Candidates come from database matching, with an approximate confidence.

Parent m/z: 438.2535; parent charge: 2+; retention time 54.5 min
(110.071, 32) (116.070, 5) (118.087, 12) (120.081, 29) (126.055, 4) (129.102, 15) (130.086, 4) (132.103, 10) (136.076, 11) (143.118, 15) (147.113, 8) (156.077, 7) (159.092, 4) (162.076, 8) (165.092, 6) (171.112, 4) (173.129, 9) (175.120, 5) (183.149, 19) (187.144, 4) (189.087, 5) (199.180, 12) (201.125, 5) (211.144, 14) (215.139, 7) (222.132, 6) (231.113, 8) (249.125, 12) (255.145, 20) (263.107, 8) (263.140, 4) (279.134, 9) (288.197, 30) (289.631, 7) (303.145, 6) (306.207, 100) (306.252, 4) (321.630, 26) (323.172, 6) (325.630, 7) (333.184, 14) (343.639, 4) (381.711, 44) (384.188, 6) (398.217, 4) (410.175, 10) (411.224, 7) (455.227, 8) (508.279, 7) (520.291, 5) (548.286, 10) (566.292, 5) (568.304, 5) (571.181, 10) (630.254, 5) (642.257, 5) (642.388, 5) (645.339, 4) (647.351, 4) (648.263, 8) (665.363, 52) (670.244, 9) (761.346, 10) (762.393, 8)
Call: IPPLAEHV
Assignment confidence: secure
Competing matches: none found
Mods: none
Elemental formula: C41H66N10O11
Calculated mass: 874.4913 Da
Mass error: +1.4 ppm
Explained intensity: 33%
Bonds covered: 6 of 7
From protein: Apolipoprotein Bb, tandem duplicate 1 isoform X1 (apobb.1, A0A8M2B7H0)
Protein positions: 922-929
Species: Danio rerio
Precursor neutral mass: 874.492 Da
Specificity: one end was not made by the enzyme
Residues whose order the peaks leave open: P3-L4
Peaks accounted for: y1 at 118.087, y2 at 255.145, y3 at 384.188, y4 at 455.227, y6 at 665.363, y6(2+) at 333.184, y7(2+) at 381.711, b2 at 211.144, y6-18 at 647.351, a2 at 183.149, int PLAE at 411.224, int PPLAE at 508.279, int PLAEH at 548.286, int PPLAEH at 645.339, H immonium at 110.071

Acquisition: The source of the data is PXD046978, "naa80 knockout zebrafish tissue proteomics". Organism of origin: Danio rerio. Experimental condition: material: gut; genotype: wild type. Digestion protease: trypsin. For these measurements the instrument was Orbitrap Exploris 480 and fragmentation was done by HCD.